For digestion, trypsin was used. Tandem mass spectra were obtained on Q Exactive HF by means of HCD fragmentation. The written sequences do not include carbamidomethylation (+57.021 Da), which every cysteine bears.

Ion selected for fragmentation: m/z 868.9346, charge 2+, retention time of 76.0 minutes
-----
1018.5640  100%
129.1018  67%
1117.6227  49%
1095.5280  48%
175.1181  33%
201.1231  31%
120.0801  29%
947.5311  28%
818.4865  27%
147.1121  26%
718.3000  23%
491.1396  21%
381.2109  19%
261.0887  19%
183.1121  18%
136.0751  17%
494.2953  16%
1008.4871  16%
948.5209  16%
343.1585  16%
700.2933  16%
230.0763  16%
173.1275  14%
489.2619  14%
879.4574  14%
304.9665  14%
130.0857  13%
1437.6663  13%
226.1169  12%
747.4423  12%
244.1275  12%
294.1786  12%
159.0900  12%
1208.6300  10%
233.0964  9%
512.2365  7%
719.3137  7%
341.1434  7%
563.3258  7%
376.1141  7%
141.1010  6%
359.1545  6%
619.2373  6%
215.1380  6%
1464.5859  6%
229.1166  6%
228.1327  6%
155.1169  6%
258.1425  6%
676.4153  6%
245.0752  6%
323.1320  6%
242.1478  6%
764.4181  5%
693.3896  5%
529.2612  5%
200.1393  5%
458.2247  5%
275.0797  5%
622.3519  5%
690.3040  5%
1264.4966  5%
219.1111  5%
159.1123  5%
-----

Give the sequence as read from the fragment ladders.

Neutral mass 1735.855 Da (precursor m/z 868.9346, 2+).

y series from the C-terminal end, starting value H2O + H+ (19.018):
y1 147.1121: +128.0943 = K
y2 294.1786: +147.0665 = F
y3 381.2109: +87.0323 = S
y4 494.2953: +113.0844 = L/I
y5 622.3519: +128.0566 = Q
y6 693.3896: +71.0377 = A
y7 764.4181: +71.0285 = A
y8 879.4574: +115.0393 = D
y9 1008.4871: +129.0297 = E
y10 1095.5280: +87.0409 = S
y11 1208.6300: +113.1020 = L/I
From the final y ion to the full peptide (MH+): 528.23 = an unresolved gap

b ladder from the N-terminus, baseline proton = 1.007:
b2 201.1231: +200.1158 = a gap, perhaps L/I + S, or T + V
b? 529.2612: +328.1381 = an unresolved gap

From these steps alone: {200.1158}{328.1381}LSEDAAQLSFK. Read L as L or I.

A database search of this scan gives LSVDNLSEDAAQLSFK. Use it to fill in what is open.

LS weighs 200.116, for the gap of 200.1158.
VDN weighs 328.138, for the gap of 328.1381.
Peptide mass: 1735.863 Da (calculated).

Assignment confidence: secure, 99%
Annotated peaks:
ion	m/z
y1	147.1121
y2	294.1786
y3	381.2109
y4	494.2953
y5	622.3519
y6	693.3896
y7	764.4181
y8	879.4574
y9	1008.4871
y10	1095.5280
y11	1208.6300
y13	1437.6663
b2	201.1231
b5	529.2612
y1-H2O	129.1018
y1-NH3	130.0857
b2-H2O	183.1121
b5-NH3	512.2365
a2	173.1275
internal DNL	343.1585
imm. F	120.0801